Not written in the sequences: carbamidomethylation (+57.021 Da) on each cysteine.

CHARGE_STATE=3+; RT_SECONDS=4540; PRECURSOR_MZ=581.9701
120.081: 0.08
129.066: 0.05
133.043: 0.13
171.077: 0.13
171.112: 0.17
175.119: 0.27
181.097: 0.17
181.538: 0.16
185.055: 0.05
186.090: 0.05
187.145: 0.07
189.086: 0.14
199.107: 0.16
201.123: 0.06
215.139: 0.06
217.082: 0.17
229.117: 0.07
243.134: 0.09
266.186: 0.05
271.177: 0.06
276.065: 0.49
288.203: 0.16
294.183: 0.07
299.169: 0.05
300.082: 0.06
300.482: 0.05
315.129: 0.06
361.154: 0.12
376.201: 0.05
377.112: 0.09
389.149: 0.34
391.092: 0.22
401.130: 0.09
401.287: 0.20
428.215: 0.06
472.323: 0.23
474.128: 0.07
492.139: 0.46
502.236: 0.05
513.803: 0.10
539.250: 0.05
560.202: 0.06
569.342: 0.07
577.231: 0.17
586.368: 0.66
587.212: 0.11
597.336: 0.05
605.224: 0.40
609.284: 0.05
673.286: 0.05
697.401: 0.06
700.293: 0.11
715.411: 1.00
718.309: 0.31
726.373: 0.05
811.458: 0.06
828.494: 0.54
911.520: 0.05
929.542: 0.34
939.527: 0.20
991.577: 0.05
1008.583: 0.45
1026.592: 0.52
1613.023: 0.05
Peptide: TDCDILPTIENAIIR
Posterior probability: 99%
Close rivals: none
Intensity explained: 84%
Cleavages seen: 13 of 14
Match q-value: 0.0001
From protein: Complement factor H-related protein C (Cfhr4, Q0KHD3)
Explained peaks: 175.119: y(1), 288.203: y(2), 401.287: y(3), 472.323: y(4), 586.368: y(5), 715.411: y(6), 828.494: y(7), 929.542: y(8), 1026.592: y(9), 513.803: y(9)^2+, 217.082: b(2), 377.112: b(3), 492.139: b(4), 605.224: b(5), 718.309: b(6), 271.177: y(2)-NH3, 569.342: y(5)-NH3, 697.401: y(6)-H2O, 1008.583: y(9)-H2O, 474.128: b(4)-H2O, 587.212: b(5)-H2O, 700.293: b(6)-H2O, 189.086: a(2), 577.231: a(5), 171.112: int(PT-CO), 181.097: int(PT-H2O), 187.145: int(TI-CO), 199.107: int(PT), 201.123: int(DI-CO), 215.139: int(TI), 229.117: int(DI), 243.134: int(IE), 276.065: int(DC), 299.169: int(NAI), 315.129: int(ENA), 389.149: int(CDI), 391.092: int(DCD), 428.215: int(IENA), 502.236: int(CDIL), 133.043: imm C(cam)

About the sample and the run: Organism(s): Mus musculus. Sample details: material: liver extracellular matrix scaffold; genotype: wild type (Mfap2+/+ littermate); treatment: carbon tetrachloride (CCl4) injection; time: 8 weeks of CCl4; extract: decellularized insoluble matrix, in-solution digest. Enzyme used for proteolysis: trypsin. Note that the data were acquired on LTQ Orbitrap Elite with HCD fragmentation.